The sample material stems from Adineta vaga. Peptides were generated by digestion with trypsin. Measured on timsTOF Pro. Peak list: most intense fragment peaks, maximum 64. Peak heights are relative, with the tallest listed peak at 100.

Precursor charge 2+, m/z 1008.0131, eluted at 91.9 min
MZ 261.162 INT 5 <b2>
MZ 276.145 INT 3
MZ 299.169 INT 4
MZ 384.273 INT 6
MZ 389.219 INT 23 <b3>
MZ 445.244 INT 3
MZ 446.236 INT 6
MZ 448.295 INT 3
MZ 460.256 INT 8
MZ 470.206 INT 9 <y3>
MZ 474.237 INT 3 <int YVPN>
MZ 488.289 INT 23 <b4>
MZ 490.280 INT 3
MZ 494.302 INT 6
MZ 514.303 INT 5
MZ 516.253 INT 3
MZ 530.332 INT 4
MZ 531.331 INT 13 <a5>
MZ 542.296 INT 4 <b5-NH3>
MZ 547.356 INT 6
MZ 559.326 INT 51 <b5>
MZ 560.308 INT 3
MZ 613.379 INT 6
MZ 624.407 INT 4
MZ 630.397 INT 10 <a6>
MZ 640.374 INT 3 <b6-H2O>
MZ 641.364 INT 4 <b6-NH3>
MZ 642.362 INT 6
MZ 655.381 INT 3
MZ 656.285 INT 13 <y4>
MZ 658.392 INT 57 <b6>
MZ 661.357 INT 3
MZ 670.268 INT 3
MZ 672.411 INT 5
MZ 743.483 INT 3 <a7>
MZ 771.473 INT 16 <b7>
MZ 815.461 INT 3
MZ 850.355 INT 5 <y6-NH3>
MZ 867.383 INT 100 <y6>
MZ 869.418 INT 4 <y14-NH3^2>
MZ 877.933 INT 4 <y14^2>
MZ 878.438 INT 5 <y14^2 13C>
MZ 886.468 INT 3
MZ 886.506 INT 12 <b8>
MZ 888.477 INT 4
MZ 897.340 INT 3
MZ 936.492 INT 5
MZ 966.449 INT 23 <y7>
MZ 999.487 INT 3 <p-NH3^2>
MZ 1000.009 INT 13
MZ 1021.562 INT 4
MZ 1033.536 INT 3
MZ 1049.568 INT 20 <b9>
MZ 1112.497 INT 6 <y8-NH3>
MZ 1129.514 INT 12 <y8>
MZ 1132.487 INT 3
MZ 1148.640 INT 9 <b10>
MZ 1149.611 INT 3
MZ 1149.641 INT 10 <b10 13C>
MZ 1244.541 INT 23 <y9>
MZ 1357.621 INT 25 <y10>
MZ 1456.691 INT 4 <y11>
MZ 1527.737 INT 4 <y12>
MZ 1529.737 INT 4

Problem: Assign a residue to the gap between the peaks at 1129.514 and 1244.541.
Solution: The gap amounts to 115.027; the matching residue is aspartate (D) at residue mass 115.027.

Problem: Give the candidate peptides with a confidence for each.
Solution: LFQVAVLDYVPNWC(cam)YK (near certain)